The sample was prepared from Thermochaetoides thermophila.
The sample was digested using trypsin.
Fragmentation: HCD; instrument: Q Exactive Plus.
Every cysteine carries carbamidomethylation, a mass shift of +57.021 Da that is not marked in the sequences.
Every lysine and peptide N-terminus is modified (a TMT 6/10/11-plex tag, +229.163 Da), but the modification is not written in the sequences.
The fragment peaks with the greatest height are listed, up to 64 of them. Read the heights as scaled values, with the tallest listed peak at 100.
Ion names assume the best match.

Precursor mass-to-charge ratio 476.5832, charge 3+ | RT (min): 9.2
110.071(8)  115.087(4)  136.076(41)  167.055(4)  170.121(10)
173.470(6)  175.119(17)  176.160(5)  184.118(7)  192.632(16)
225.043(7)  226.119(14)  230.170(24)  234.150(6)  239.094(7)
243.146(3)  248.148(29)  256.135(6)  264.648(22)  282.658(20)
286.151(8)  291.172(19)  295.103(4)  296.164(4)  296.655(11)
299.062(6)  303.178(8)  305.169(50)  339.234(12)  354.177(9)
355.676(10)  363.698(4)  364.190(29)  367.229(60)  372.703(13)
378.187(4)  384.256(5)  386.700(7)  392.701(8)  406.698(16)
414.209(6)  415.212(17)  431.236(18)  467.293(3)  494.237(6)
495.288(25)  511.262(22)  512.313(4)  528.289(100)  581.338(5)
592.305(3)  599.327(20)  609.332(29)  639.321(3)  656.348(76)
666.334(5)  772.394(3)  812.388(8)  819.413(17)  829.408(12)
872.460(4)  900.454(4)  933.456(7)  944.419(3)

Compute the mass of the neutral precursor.
1426.728 Da, i.e. (m/z − 1.00728) × 3.

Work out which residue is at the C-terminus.
The residue is arginine (R).

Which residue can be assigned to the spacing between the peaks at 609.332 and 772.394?
Observed difference: 163.062. Matching residue: tyrosine (Y). Residue mass: 163.063.

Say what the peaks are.
175.119 -> y1, 303.178 -> y2, 431.236 -> y3, 528.289 -> y4, 264.648 -> y4++, 599.327 -> y5, 656.348 -> y6, 819.413 -> y7, 933.456 -> y8, 367.229 -> b1, 184.118 -> b1++, 495.288 -> b2, 248.148 -> b2++, 609.332 -> b3, 305.169 -> b3++, 772.394 -> b4, 386.700 -> b4++, 829.408 -> b5, 415.212 -> b5++, 900.454 -> b6, 286.151 -> y2-NH3, 414.209 -> y3-NH3, 511.262 -> y4-NH3, 256.135 -> y4-NH3++, 639.321 -> y6-NH3, 592.305 -> b3-NH3, 296.164 -> b3-H2O++, 296.655 -> b3-NH3++, 378.187 -> b4-NH3++, 812.388 -> b5-NH3, 406.698 -> b5-NH3++, 339.234 -> a1, 467.293 -> a2, 581.338 -> a3, 872.460 -> a6, 226.119 -> int. PQ, 354.177 -> int. PQQ, 110.071 -> immonium H, 136.076 -> immonium Y, 230.170 -> intact tag

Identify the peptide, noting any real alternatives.
HQNYGAPQQR (prob. 0.99)

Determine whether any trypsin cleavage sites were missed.
Missed cleavages: none.

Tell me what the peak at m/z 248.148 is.
m/z 248.148, ion b2++, the first 2 residues (HQ), charge 2+.

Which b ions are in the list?
b1, b2, b3, b4, b5 and b6.

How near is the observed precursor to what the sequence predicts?
Referenced to the computed m/z of 476.5829, the error is +0.6 ppm.